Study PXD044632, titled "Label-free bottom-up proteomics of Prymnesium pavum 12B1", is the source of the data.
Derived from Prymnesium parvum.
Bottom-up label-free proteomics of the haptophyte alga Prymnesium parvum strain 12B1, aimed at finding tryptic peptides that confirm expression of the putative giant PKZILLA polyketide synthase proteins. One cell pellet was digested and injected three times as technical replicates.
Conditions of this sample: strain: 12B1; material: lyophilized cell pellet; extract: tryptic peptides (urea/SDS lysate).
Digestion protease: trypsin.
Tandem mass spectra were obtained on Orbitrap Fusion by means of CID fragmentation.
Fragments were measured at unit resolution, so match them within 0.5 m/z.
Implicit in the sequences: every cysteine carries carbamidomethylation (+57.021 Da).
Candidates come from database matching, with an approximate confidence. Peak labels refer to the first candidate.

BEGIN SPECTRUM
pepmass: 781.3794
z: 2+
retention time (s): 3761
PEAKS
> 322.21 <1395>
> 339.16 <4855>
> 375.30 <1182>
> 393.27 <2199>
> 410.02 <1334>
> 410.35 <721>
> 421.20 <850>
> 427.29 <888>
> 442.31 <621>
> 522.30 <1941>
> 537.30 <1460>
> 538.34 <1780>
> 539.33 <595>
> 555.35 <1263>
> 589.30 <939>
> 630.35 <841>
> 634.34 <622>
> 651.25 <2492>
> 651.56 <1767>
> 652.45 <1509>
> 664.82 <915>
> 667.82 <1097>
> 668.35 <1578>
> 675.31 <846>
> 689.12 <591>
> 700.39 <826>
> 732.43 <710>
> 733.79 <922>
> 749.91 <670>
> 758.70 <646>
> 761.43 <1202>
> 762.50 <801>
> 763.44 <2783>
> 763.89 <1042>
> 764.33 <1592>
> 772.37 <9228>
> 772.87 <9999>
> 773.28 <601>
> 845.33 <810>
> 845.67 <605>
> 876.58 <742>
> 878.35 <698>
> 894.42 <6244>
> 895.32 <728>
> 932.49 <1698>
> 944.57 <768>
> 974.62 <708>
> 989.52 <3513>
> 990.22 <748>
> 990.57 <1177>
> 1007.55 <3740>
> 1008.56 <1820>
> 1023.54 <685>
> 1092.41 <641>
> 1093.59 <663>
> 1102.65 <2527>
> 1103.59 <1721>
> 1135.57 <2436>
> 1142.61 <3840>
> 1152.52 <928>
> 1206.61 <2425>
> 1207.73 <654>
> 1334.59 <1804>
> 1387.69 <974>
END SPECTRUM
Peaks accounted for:
y2 +FR	322.21
y3 +A	393.27
y4 +E	522.30
y5 +E	651.25
y7 +DQ	894.42
y8 +L	1007.55
y9 +Q	1135.57
y10 +A	1206.61
y11 +Q	1334.59
y11^2	667.82
b4	427.29
b5 +Q	555.35
b6 +L	668.35
b12	1387.69
y3-H2O	375.30
y5-NH3	634.34
y6-H2O	761.43
y8-H2O	989.52
b3-NH3	339.16
b4-NH3	410.35
b5-H2O	537.30
b5-NH3	538.34
b9-NH3	1023.54
b10-NH3	1152.52
parent-H2O^2	772.87
b5-NH3 iso1	539.33
y7 iso1	895.32
y8 iso1	1008.56
y10 iso1	1207.73
Likeliest peptide: QVQAQLDQEEAFR, probability 0.99
Formula: C66H104N20O24
Theoretical neutral mass: 1560.7532 Da
Matched intensity: 56%
Bonds covered: 10 of 12
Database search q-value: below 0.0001
From protein: Pre-mRNA-processing factor 40 homolog B (AB1Y20_000245, A0AB34K8U6)
Location: 314-326
Organism: Prymnesium parvum
Measured neutral mass: 1560.744 Da
Residues the ladder does not order: Q1-V2, D7-Q8